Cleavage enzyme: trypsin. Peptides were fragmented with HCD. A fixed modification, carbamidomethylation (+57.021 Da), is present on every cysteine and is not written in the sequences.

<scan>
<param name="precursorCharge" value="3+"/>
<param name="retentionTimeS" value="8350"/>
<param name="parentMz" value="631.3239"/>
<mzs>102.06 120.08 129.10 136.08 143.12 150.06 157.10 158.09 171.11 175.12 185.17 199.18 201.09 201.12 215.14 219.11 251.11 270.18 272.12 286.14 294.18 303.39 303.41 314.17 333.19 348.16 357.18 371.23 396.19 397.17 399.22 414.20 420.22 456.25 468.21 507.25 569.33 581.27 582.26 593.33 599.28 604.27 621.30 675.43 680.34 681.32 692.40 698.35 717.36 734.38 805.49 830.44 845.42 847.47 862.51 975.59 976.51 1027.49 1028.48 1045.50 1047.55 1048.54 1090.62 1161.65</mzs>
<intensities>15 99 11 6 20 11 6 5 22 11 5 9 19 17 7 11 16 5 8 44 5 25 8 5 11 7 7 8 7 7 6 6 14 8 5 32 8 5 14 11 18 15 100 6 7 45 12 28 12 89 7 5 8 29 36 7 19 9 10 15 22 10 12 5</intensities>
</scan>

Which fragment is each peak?
ion	m/z
y1+ +R	175.12
y3+ +TG	333.19
y4+ +S	420.22
y5+ +S	507.25
y6+ +N	621.30
y7+ +I	734.38
y8+ +I	847.47
y9+ +E	976.51
y10+ +A	1047.55
b4+	414.20
b6+ +AN	599.28
b7+ +V	698.35
b8+ +F	845.42
b10+ +AE	1045.50
y6-NH3+	604.27
y7-NH3+	717.36
y8-NH3+	830.44
b4-H2O+	396.19
b4-NH3+	397.17
b5-NH3+	468.21
b6-H2O+	581.27
b6-NH3+	582.26
b7-H2O+	680.34
b7-NH3+	681.32
b10-H2O+	1027.49
b10-NH3+	1028.48
a2+	158.09
internal GL-CO	143.12
internal GL	171.11
internal AE	201.09
internal FA	219.11
internal GLD	286.14
internal AEI	314.17
internal FAE	348.16
internal GLDA	357.18
immonium E	102.06
immonium F	120.08

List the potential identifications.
{"QGLDANVFAEIINSSTGR": 0.99}

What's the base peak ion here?
You are looking at y6+ at m/z 621.30, which corresponds to the last 6 residues (NSSTGR), charge 1+.

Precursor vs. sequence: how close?
With a calculated m/z of 631.3218, the error comes to +3.3 ppm.